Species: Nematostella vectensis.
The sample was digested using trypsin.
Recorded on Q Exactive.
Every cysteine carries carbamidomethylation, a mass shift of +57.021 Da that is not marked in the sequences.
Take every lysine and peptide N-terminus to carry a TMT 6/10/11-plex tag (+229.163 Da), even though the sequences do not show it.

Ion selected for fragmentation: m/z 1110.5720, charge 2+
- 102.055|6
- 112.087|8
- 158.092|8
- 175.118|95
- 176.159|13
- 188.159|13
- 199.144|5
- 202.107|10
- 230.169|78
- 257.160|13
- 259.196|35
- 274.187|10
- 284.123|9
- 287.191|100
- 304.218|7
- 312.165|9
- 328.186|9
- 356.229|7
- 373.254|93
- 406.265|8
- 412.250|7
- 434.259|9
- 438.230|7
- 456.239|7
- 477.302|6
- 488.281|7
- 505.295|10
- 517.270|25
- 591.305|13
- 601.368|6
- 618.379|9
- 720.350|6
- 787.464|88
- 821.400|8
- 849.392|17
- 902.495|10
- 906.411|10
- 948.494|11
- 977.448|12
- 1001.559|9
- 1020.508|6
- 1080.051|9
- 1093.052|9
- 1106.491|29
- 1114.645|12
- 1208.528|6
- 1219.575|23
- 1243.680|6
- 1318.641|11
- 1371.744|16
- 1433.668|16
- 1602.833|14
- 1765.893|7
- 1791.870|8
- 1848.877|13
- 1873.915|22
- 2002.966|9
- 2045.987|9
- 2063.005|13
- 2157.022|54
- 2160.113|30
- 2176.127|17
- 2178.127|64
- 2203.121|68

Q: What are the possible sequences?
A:
* GHYTEGAELMDSVLDVVR (good, 90%)

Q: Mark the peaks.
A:
  102.055 imm. E
  112.087 imm. R-NH3
  158.092 y1-NH3
  175.118 y1
  199.144 int(VV)
  230.169 tag ion
  257.160 y2-NH3
  259.196 a1
  274.187 y2
  287.191 b1
  328.186 int(VLD)
  356.229 y3-NH3
  373.254 y3
  488.281 y4
  517.270 y9++
  601.368 y5
  787.464 y7
  902.495 y8
  1318.641 b10
  1433.668 b11
  2045.987 b17

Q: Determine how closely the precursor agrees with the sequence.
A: Theoretical m/z 1110.5620; mass error +9.0 ppm.